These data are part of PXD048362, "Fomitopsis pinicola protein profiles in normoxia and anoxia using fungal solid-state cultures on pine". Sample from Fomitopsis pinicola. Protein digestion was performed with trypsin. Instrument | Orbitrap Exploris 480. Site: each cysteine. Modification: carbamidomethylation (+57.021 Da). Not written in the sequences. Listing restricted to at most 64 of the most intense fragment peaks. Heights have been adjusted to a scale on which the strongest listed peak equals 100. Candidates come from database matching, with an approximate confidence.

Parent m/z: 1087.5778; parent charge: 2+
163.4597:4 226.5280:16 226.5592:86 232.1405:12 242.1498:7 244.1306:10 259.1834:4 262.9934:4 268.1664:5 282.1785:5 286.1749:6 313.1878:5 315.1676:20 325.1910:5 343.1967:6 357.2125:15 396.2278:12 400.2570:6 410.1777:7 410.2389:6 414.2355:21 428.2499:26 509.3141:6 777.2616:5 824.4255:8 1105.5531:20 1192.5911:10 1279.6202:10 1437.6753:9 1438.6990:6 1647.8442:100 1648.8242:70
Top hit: AITAAVPLSASSPTFLAGTADGR (0.90)
Elemental formula: C95H156N26O32 | Error: +1.4 ppm | Share of listed intensity explained: 49% | Backbone bonds with an ion: 9 of 22 | Protein match: Anaphase-promoting complex subunit 4-like WD40 domain-containing protein (FOMPIDRAFT_1023695, S8FGL1) | Location: 320-342
Peak labels: [(1647.8442, "y17"), (428.2499, "b5"), (1105.5531, "y11"), (357.2125, "b4"), (232.1405, "y2"), (244.1306, "int. TAA"), (1279.6202, "y13"), (1192.5911, "y12"), (1437.6753, "y15"), (824.4255, "y17++"), (242.1498, "int. AAV"), (410.2389, "b5-H2O"), (400.2570, "a5"), (343.1967, "int. TAAV"), (509.3141, "b6-H2O"), (286.1749, "b3"), (268.1664, "b3-H2O")]